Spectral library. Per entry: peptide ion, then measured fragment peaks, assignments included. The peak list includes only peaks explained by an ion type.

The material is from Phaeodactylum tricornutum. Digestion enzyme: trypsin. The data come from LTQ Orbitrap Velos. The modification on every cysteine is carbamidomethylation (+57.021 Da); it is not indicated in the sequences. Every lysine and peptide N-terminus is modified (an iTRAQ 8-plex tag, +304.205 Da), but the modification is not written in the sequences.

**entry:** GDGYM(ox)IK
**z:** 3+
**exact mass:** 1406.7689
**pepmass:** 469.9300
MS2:
136.076 <340> <imm. Y>
282.703 <80> <y(2)(2+)>
305.209 <111> <intact tag>
324.222 <46> <y(3)-64(2+)>
356.220 <127> <y(3)(2+)>
448.595 <428> <prec-64(3+)>
451.316 <999> <y(1)>
463.925 <41> <prec-18(3+)>
464.264 <42> <prec-18(3+) 13C>
477.257 <54> <b(2)>
534.278 <270> <b(3)>
564.399 <632> <y(2)>
669.348 <40> <a(4)>
679.325 <51> <b(4)-18>
697.343 <588> <b(4)>
711.433 <104> <y(3)>
826.359 <41> <b(5)-18>
844.370 <309> <b(5)>
Confidence in the match: probable

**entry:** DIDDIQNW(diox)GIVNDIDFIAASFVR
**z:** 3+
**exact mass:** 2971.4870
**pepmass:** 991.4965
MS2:
175.119 <281> <y(1)>
230.078 <159> <internal-ND>
329.145 <132> <internal-VND>
333.119 <154> <internal-NW(diox)>
390.140 <178> <internal-NW(diox)G>
420.237 <243> <b(1)>
421.255 <109> <y(3)>
508.288 <271> <y(4)>
533.319 <212> <b(2)>
579.323 <274> <y(5)>
648.346 <233> <b(3)>
650.362 <689> <y(6)>
763.366 <873> <b(4)>
876.457 <866> <b(5)>
910.516 <482> <y(8)>
1004.515 <851> <b(6)>
1025.542 <772> <y(9)>
1118.562 <448> <b(7)>
1138.625 <467> <y(10)>
1253.650 <336> <y(11)>
1336.627 <169> <b(8)>
1350.681 <130> <y(12)-17>
1367.692 <999> <y(12)>
1376.612 <123> <b(9)-17>
1393.649 <677> <b(9)>
1449.757 <136> <y(13)-17>
1466.763 <787> <y(13)>
1506.722 <318> <b(10)>
1605.807 <147> <b(11)>
Confidence in the match: probable

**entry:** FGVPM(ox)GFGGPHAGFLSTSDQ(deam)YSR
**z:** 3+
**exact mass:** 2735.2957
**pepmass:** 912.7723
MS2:
175.119 <381> <y(1)>
305.210 <320> <intact tag>
452.281 <299> <b(1)>
509.302 <381> <b(2)>
554.258 <313> <y(4)>
580.376 <277> <a(3)>
608.369 <775> <b(3)>
702.854 <330> <b(11)(2+)>
783.858 <170> <y(14)(2+)>
944.401 <278> <y(8)>
1032.973 <682> <y(20)-64(2+)>
1057.476 <279> <y(9)>
1064.971 <470> <y(20)(2+)>
1204.544 <257> <y(10)>
1261.568 <999> <y(11)>
1332.609 <714> <y(12)>
Confidence in the match: probable